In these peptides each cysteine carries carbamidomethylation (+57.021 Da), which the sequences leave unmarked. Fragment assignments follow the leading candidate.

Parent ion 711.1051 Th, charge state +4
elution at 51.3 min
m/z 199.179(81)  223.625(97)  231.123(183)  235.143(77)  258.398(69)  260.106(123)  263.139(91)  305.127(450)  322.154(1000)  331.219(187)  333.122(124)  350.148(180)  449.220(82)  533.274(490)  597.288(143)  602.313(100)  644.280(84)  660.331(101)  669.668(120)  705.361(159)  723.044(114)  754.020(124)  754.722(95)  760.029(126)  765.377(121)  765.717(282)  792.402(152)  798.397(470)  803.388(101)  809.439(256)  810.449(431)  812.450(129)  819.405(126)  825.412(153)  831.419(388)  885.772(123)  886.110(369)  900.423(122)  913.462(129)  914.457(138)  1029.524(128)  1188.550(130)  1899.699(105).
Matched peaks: y2 (331.219) | y3^2 (223.625) | y8^2 (533.274) | y17^3 (765.377) | y18^3 (798.397) | y19^3 (831.419) | y20^3 (885.772) | b2 (350.148) | b3 (449.220) | a2 (322.154) | y17^3 iso1 (765.717) | y20^3 iso1 (886.110)
Hits:
#1 WYVVQTNYDRWKHPFFLDDRR (90%)
Formula: C134H185N37O33
Protein match: Acid ceramidase (ASAH1, Q13510)
Position in protein: 314-334
Precursor neutral mass: 2840.391 Da
Residues the ladder does not order: Q5-H13, P14-D18

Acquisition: Sample from Homo sapiens. Sample details: material: urine; method: MStern blot, Q Exactive, 75 min gradient, DDA. Protease: trypsin. Frag. method: HCD.